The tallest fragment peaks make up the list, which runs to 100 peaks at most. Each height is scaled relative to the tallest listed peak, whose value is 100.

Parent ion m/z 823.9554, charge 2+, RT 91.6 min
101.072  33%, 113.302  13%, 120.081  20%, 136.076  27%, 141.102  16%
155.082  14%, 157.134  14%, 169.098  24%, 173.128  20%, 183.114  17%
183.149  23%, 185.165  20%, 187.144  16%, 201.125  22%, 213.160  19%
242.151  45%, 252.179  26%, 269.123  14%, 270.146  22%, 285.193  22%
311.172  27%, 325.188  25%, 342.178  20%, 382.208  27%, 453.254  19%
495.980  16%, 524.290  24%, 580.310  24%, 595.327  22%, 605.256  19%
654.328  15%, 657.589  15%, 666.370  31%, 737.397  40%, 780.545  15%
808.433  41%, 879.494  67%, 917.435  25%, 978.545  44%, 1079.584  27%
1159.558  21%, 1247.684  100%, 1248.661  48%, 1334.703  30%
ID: LAGASPATVAAAAAAGSGPK[+8.0142] [99%]
Bond coverage: 13 of 19
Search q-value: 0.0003
From protein: Protein flightless-1 homolog (FLII, Q13045)
Residues: 402-421
Species: Homo sapiens
Precursor neutral mass: 1645.896 Da
Fragment matches: internal-PA-CO (141.102); internal-GP (155.082); a2 (157.134); internal-PA (169.098); internal-TV-CO (173.128); internal-TV-H2O (183.114); internal-TV (201.125); b3 (242.151); y2 (252.179); internal-PAT (270.146); b5-H2O (382.208); y5 (453.254); y6 (524.290); y7 (595.327); y8 (666.370); y9 (737.397); y10 (808.433); y11 (879.494); y12 (978.545); y13 (1079.584); y15 (1247.684); y16 (1334.703)

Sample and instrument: The sample was sourced from Homo sapiens. Experimental condition: strain: MKN-74; material: cells; health: stomach cancer; fraction: fraction 7. Protease: trypsin. Peptides were fragmented with HCD and the spectra were recorded on Q Exactive.